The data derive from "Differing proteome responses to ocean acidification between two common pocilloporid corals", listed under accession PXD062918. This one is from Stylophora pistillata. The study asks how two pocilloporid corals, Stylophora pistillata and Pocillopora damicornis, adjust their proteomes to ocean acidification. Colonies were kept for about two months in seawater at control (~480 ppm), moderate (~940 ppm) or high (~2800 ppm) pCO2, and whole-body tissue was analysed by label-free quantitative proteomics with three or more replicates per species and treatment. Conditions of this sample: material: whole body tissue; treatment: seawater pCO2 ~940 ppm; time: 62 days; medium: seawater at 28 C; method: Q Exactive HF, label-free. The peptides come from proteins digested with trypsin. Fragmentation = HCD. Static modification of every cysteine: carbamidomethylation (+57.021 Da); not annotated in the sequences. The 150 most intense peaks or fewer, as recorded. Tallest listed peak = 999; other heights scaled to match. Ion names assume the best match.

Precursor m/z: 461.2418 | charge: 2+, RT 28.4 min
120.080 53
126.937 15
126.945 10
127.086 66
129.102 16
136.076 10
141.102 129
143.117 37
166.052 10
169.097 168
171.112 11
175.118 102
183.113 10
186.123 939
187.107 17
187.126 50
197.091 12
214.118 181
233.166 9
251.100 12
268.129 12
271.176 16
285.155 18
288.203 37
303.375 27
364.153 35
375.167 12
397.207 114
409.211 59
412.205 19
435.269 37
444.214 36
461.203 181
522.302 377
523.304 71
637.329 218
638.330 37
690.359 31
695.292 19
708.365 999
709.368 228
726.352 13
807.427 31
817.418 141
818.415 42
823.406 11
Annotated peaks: 120.08 immonium F | 143.12 internal VA-CO | 171.11 internal VA | 175.12 y1+ | 186.12 a2+ | 187.13 a2+ isotope | 197.09 b2-NH3+ | 214.12 b2+ | 268.13 b3-NH3+ | 271.18 y2-NH3+ | 285.16 b3+ | 288.20 y2+ | 435.27 y3+ | 522.30 y4+ | 523.30 y4+ isotope | 637.33 y5+ | 638.33 y5+ isotope | 690.36 y6-H2O+ | 708.37 y6+ | 709.37 y6+ isotope | 807.43 y7+
Top candidate: NVADSFIR - near certain
PTMs: none | Mass error: -2.7 ppm | Intensity explained: 75% | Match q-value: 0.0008 | Organism: Stylophora pistillata | Residues the ladder does not order: none